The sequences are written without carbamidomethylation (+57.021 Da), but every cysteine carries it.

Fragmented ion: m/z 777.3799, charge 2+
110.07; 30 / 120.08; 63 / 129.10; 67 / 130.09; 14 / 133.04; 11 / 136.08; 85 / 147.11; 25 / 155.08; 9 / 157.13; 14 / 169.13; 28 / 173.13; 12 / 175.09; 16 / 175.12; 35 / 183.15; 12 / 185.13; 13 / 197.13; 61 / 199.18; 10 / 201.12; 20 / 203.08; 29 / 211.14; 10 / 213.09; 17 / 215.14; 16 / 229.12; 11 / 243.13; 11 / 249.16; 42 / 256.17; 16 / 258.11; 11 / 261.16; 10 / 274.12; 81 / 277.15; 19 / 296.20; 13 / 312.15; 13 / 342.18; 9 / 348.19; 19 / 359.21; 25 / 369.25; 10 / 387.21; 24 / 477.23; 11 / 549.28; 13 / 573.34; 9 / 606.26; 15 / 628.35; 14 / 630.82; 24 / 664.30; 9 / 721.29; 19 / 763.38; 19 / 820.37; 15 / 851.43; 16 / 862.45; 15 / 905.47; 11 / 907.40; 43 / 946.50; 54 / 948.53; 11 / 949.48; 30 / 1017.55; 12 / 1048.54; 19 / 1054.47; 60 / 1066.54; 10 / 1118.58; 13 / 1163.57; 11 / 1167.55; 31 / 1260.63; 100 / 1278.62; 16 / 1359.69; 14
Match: MAALLFSVDEENSK - very high, 99%
Modified residues: none; Elemental formula: C67H108N16O24S; Monoisotopic mass: 1552.7443 Da; Bond coverage: 10 of 13
Labelled peaks: 120.08 -> imm F, 129.10 -> y1-18, 130.09 -> y1-17, 147.11 -> y1, 175.09 -> a2, 203.08 -> b2, 256.17 -> internal-AAL, 274.12 -> b3, 348.19 -> y3, 359.21 -> a4, 369.25 -> internal-AALL, 387.21 -> b4, 477.23 -> y4, 721.29 -> y6, 820.37 -> y7, 907.40 -> y8, 1054.47 -> y9, 1167.55 -> y10

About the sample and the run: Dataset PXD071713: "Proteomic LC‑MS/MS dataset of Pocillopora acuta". Taxon: Pocillopora acuta. Conditions of this sample: material: whole larvae (pool of 10); time: stage 4 settler. Proteolysis was carried out with trypsin. The peptide ions were fragmented by HCD; the mass spectrometer was Q Exactive HF.